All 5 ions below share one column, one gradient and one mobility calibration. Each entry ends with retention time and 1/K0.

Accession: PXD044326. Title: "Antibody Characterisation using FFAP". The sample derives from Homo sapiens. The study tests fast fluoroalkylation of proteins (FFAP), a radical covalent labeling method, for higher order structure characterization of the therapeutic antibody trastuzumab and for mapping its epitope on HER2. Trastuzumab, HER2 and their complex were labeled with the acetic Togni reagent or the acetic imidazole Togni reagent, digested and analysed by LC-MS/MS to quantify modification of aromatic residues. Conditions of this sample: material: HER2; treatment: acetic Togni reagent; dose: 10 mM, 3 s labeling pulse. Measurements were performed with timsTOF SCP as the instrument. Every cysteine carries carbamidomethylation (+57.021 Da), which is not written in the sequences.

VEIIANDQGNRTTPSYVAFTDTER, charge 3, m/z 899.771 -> 1/K0 0.966, RT 25.5 min
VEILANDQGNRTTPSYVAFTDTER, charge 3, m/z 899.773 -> 1/K0 0.962, RT 25.6 min
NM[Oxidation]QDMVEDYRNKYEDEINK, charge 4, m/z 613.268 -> 1/K0 0.877, RT 23.3 min
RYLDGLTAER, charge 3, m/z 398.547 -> 1/K0 0.749, RT 18.9 min
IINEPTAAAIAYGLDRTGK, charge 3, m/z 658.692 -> 1/K0 0.952, RT 28.3 min